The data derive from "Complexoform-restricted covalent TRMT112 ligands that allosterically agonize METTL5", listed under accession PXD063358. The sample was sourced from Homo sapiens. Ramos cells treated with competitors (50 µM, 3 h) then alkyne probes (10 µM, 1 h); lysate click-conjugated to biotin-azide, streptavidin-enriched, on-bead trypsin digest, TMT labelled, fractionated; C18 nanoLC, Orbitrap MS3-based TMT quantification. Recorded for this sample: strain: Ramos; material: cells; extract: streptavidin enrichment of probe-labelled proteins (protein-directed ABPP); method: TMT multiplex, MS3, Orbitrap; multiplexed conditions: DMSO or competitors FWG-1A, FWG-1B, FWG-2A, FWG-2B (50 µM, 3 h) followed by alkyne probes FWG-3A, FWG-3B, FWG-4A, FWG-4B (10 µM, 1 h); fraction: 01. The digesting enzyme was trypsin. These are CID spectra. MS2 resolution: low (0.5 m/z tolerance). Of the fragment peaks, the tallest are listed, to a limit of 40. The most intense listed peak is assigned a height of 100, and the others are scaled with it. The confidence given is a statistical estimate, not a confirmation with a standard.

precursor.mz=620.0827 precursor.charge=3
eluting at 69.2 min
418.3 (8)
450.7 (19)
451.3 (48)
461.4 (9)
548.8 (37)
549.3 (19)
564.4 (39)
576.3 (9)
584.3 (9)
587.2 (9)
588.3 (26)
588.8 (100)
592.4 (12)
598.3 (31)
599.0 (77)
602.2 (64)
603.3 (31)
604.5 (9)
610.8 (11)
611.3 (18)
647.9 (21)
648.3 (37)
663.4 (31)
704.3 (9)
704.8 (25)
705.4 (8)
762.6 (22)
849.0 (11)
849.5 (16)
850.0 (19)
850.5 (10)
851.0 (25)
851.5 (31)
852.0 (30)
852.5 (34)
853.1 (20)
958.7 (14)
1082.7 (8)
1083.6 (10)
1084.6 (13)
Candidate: (+304.21)-K(+304.21)YPVVVIK(+304.21) (99%)
Modified residues: a TMTpro tag on the N-terminus, a TMTpro tag on K1 and a TMTpro tag on K8
Error: -0.6 ppm
Matched intensity: 31%
Bond coverage: 5 of 7
Protein match: Carbohydrate sulfotransferase 7 (CHST7, Q9NS84)
Residues: 243-250
Species: Homo sapiens
Measured neutral mass: 1857.226 Da
Peak assignments:
418.3 (8) (?)
450.7 (19) (b2++)
451.3 (48) (y1)
461.4 (9) (?)
548.8 (37) (b4++)
549.3 (19) (?)
564.4 (39) (y2)
576.3 (9) (?)
584.3 (9) (?)
587.2 (9) (?)
588.3 (26) (?)
588.8 (100) (?)
592.4 (12) (?)
598.3 (31) (b5++)
599.0 (77) (?)
602.2 (64) (?)
603.3 (31) (?)
604.5 (9) (?)
610.8 (11) (?)
611.3 (18) (?)
647.9 (21) (?)
648.3 (37) (b6++)
663.4 (31) (y3)
704.3 (9) (?)
704.8 (25) (b7++)
705.4 (8) (?)
762.6 (22) (y4)
849.0 (11) (?)
849.5 (16) (?)
850.0 (19) (?)
850.5 (10) (?)
851.0 (25) (?)
851.5 (31) (?)
852.0 (30) (?)
852.5 (34) (?)
853.1 (20) (?)
958.7 (14) (y6)
1082.7 (8) (?)
1083.6 (10) (?)
1084.6 (13) (?)